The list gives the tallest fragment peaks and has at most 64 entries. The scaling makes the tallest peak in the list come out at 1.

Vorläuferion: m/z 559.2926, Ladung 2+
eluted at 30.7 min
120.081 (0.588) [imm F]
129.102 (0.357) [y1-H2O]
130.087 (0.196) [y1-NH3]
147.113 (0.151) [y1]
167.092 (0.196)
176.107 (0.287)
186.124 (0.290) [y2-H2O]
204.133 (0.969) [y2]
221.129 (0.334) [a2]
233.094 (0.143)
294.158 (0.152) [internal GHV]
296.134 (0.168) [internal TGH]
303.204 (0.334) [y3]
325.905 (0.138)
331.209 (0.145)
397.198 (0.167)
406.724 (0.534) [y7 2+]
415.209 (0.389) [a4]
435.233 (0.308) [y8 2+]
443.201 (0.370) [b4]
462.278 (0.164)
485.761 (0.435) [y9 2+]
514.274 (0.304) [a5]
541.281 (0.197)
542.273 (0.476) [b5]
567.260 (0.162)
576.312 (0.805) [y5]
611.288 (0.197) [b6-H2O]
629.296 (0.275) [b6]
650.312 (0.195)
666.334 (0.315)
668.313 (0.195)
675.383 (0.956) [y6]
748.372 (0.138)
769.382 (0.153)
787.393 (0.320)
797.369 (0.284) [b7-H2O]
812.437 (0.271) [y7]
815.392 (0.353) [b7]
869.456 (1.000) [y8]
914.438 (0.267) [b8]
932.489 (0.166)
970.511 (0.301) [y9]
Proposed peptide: FTGHVSWVGK (prob. 99%)
PTMs: none
Formula: C53H76N14O13
Explained intensity: 78%
Cleavages seen: 9 of 9
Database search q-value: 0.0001
Taxon: Rattus norvegicus
Observed mass: 1116.571 Da
Stretches of unproven order: none

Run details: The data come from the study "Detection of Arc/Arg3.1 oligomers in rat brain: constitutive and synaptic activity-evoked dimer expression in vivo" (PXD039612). The sample material stems from Rattus norvegicus. Digest: trypsin. Fragmentation by HCD; spectra measured on Orbitrap Exploris 480.